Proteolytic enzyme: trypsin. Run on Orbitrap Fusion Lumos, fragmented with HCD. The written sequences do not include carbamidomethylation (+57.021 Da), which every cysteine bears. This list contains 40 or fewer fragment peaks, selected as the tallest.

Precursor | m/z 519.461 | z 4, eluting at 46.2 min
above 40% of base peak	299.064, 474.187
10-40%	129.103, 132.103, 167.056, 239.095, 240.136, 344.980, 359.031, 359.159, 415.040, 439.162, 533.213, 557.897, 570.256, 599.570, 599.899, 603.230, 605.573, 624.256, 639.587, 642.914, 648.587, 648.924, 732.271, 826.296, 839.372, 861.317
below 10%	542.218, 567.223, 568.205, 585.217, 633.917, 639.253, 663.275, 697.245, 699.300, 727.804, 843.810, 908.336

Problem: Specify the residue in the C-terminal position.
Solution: That is leucine or isoleucine (L/I).

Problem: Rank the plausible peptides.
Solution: KDDDEEEKEEEEGHDEL
Certainty: 99%
Competing matches: -

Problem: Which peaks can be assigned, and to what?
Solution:
132.103 → y(1)
359.159 → b(3)
439.162 → internal-EGHD
474.187 → b(4)
567.223 → b(14)^3+
570.256 → y(5)
585.217 → b(5)-H2O
603.230 → b(5)
605.573 → b(15)^3+
624.256 → b(10)^2+
648.587 → b(16)^3+
648.924 → b(16)^3+ iso1
663.275 → y(11)-H2O^2+
699.300 → y(6)
727.804 → y(12)-H2O^2+
732.271 → b(6)
861.317 → b(7)